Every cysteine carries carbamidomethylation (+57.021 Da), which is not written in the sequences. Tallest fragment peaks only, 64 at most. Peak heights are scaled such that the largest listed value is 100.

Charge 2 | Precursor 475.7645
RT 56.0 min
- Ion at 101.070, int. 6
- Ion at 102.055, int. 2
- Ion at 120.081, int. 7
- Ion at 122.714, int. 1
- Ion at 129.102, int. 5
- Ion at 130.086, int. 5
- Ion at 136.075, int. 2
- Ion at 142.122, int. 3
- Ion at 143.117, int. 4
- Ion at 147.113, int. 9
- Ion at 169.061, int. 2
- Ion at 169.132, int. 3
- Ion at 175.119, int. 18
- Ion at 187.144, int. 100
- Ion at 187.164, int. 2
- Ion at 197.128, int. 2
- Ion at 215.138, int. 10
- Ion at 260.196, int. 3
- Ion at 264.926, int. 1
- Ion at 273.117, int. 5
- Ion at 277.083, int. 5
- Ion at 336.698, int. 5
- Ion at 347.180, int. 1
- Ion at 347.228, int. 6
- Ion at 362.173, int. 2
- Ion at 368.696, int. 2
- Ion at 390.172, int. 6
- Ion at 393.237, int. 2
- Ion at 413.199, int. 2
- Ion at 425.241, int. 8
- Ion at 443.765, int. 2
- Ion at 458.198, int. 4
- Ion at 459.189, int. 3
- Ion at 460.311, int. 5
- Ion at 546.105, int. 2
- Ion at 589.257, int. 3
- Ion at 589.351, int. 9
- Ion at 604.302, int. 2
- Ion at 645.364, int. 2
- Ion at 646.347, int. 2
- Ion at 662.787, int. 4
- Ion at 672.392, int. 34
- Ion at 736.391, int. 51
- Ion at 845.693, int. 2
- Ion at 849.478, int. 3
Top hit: TIM(ox)ELSLK
Confidence: 0.99
Modified residues: oxidation on M3
Elemental formula: C41H75N9O14S
Explained intensity: 77%
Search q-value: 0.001
Organism: Ramazzottius varieornatus
Peak labels: imm. E at 102.055, y1-18 at 129.102, y1-17 at 130.086, y1 at 147.113, a2 at 187.144, b2-18 at 197.128, b2 at 215.138, y2 at 260.196, int M(ox)E at 277.083, y6-64(2+) at 336.698, y3 at 347.228, b3 at 362.173, y6(2+) at 368.696, int IM(ox)E at 390.172, y7(2+) at 425.241, prec-64(2+) at 443.765, y4 at 460.311, y5 at 589.351, b5 at 604.302, y6-64 at 672.392, y6 at 736.391, y7 at 849.478

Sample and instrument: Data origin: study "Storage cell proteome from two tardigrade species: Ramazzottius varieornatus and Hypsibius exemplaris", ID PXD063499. The study's record names Ramazzottius varieornatus and Hypsibius exemplaris. Sample details: material: storage cells; treatment: starved 48 h. The enzyme used for digestion was trypsin. Run on Orbitrap Exploris 480, fragmented with HCD.